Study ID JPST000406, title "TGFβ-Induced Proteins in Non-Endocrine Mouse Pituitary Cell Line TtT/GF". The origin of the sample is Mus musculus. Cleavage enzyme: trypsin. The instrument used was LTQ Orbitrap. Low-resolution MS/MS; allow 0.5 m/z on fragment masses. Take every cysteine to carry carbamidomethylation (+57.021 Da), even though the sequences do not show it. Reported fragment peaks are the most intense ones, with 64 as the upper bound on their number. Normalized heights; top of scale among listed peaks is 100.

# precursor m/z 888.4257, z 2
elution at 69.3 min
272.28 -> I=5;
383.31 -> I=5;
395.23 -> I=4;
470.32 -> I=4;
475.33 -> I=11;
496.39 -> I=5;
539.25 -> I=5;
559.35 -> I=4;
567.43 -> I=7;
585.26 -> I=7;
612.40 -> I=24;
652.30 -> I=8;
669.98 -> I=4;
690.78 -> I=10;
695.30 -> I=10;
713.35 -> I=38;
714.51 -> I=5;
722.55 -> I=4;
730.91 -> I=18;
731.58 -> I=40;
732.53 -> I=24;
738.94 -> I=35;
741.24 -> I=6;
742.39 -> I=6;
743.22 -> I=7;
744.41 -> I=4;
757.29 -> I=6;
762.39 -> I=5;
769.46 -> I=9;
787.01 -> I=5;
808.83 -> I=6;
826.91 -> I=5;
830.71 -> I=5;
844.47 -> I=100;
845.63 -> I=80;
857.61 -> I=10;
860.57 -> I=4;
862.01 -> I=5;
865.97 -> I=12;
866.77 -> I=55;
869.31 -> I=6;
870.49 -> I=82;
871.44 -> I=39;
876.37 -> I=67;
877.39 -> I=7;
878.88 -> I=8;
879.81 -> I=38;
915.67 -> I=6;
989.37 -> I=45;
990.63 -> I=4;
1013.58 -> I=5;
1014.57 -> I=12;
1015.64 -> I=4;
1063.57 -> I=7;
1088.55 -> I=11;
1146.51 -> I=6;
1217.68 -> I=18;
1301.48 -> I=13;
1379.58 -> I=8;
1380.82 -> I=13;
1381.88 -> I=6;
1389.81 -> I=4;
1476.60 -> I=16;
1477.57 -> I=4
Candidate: WLSGDEVIYTHWNR (confidence 99%)
Modified residues: none
Theoretical neutral mass: 1774.8427 Da
Error: -3.3 ppm
Bonds covered: 9 of 13
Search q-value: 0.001
Protein match: C-type mannose receptor 2 (Mrc2, Q64449)
Organism: Mus musculus
Neutral mass: 1774.837 Da
Residues whose order the peaks leave open: W1-L2, G4-D5, W12-R14
Peaks accounted for: 475.33 y3 | 559.35 b5 | 612.40 y4 | 695.30 y5-18 or y11^2+ | 713.35 y5 | 714.51 y5 iso1 | 738.94 y12^2+ | 769.46 b7-18 | 876.37 y6 | 877.39 y6 iso1 | 879.81 parent-18^2+ | 989.37 y7 | 1063.57 b9 | 1088.55 y8 | 1146.51 b10-18 | 1217.68 y9 | 1301.48 b11 | 1389.81 y11 | 1476.60 y12 | 1477.57 y12 iso1